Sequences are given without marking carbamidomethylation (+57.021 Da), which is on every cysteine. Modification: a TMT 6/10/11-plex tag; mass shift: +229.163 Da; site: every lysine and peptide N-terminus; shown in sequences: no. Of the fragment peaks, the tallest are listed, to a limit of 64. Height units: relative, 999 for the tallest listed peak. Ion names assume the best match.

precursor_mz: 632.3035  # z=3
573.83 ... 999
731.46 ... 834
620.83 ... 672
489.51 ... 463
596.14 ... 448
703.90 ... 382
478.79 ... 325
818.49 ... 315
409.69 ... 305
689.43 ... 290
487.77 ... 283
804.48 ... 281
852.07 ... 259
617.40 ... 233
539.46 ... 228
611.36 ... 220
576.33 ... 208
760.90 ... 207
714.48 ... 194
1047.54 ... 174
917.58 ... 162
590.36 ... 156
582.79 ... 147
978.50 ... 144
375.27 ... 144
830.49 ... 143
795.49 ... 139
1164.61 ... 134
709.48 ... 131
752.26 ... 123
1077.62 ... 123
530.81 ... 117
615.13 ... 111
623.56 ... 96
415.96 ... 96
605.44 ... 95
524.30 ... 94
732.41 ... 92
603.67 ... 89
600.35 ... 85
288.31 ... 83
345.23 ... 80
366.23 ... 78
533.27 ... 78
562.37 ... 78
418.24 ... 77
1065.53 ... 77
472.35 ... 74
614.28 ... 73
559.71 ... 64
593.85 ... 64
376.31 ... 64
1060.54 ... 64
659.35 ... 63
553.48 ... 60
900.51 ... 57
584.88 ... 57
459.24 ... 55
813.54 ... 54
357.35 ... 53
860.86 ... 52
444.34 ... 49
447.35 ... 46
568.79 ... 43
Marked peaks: 288.31: y2, 375.27: y3, 489.51: y4, 617.40: y5, 731.46: y6, 366.23: y6^2, 830.49: y7, 415.96: y7^2, 917.58: y8, 459.24: y8^2, 1077.62: y9, 539.46: y9^2, 345.23: b1, 576.33: b3, 689.43: b4, 818.49: b5, 978.50: b6, 1065.53: b7, 533.27: b7^2, 1164.61: b8, 582.79: b8^2, 703.90: b10^2, 760.90: b11^2, 804.48: b12^2, 472.35: y4-NH3, 600.35: y5-NH3, 714.48: y6-NH3, 813.54: y7-NH3, 900.51: y8-NH3, 1060.54: y9-NH3, 1047.54: b7-H2O, 524.30: b7-H2O^2, 573.83: b8-H2O^2, 795.49: b12-H2O^2, 852.07: b13-H2O^2, 732.41: y6 iso1
Call: N(deam)ACIECSVNQNSIR, almost certain, 98%
Mods: deamidation on N1
Formula: C72[13C]4H128N23[15N]O28S2
Theoretical neutral mass: 1893.8876 Da
Mass error: +0.6 ppm
Protein: Ataxin-10 (ATXN10, Q9UBB4)
Position in protein: 90-103
Organism: Homo sapiens
Neutral mass: 1893.889 Da
Order taken from the database: A2-C3, I13-R14

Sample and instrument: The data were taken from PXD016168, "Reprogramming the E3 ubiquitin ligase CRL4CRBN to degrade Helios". Taxon: Homo sapiens. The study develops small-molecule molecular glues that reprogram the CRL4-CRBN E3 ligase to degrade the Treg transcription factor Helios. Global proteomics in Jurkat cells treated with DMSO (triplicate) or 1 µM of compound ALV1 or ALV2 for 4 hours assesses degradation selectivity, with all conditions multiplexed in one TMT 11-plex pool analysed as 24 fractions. Protein cleavage by trypsin. The instrument was Orbitrap Fusion Lumos, and the fragmentation method was CID. Fragments were measured at unit resolution, so match them within 0.5 m/z.